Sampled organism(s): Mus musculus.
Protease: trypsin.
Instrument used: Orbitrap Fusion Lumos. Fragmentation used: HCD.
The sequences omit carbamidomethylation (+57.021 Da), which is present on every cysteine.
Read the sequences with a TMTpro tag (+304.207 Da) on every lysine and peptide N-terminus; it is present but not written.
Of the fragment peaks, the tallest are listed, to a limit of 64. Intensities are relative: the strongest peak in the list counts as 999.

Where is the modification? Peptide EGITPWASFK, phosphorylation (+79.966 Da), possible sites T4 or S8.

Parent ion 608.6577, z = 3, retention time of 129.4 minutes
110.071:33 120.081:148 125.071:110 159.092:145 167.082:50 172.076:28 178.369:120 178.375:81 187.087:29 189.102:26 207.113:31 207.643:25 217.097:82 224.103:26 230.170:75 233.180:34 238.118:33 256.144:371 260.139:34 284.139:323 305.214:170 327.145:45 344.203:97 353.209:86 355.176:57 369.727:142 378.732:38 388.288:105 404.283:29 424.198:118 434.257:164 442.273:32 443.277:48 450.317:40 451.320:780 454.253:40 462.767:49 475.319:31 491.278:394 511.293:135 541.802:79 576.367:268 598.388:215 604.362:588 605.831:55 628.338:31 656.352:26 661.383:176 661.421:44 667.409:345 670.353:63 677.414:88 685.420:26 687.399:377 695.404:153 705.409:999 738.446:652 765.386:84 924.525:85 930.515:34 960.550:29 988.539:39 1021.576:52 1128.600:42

Fits S8, not T4: b4 at 705.409, y3 at 765.386 and b6 at 988.539. Result: site S8, EGITPWAS[+79.9663]FK.

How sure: 99%
Identified fragments: 120.08: immonium F; 159.09: immonium W; 256.14: int(PW-CO); 284.14: int(PW); 305.21: tag ion; 355.18: int(PWA); 369.73: y4-H3PO4^2; 434.26: b1; 451.32: y1; 462.77: y5-H3PO4^2; 491.28: b2; 511.29: y6-H3PO4^2; 576.37: a3; 598.39: y2; 604.36: b3; 667.41: y3-H3PO4; 677.41: a4; 687.40: b4-H2O; 705.41: b4; 738.45: y4-H3PO4; 765.39: y3; 924.53: y5-H3PO4; 960.55: a6; 988.54: b6; 1021.58: y6-H3PO4; 1128.60: b8-H3PO4